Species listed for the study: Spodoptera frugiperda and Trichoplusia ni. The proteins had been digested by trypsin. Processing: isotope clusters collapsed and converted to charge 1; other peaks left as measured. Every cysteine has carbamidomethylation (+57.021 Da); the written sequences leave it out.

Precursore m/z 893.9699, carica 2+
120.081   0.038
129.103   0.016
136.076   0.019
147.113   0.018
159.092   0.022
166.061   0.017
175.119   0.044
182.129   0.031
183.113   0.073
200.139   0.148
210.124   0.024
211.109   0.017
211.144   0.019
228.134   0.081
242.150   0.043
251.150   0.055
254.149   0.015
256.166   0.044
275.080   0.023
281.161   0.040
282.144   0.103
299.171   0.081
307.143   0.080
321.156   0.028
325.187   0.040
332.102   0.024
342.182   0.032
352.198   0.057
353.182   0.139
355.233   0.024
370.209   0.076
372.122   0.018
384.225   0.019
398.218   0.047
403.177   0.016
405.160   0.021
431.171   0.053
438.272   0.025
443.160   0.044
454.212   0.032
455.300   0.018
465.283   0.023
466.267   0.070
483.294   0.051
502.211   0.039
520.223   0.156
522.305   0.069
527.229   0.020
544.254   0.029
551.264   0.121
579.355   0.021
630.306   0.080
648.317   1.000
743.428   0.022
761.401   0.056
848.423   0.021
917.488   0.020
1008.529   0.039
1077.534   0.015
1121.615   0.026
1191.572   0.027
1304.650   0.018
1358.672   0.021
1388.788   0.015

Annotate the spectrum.
147.11 y1+ +K, 307.14 y2+ +C, 454.21 y3+ +F, 551.26 y4+ +P, 648.32 y5+ +P, 761.40 y6+ +I, 917.49 y8+ +GV, 1191.57 y10+ +NC, 1304.65 y11+ +I, 228.13 b2+ +QV, 299.17 b3+ +A, 370.21 b4+ +A, 483.29 b5+ +L, 129.10 y1-H2O+, 210.12 b2-H2O+, 211.11 b2-NH3+, 281.16 b3-H2O+, 282.14 b3-NH3+, 352.20 b4-H2O+, 353.18 b4-NH3+, 465.28 b5-H2O+, 466.27 b5-NH3+, 579.36 b6-NH3+, 1008.53 b10-H2O+, 1121.62 b11-H2O+, 200.14 a2+, 455.30 a5+, 211.14 internal-IP, 242.15 internal-VAA, 256.17 internal-AAL, 275.08 internal-NC, 332.10 internal-NCG, 342.18 internal-PPF, 355.23 internal-VAAL, 405.16 internal-PFC, 431.17 internal-NCGV, 502.21 internal-PPFC, 120.08 Imm-F

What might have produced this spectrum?
QVAALINCGVIPPFCK
How sure: confident
Also possible: none close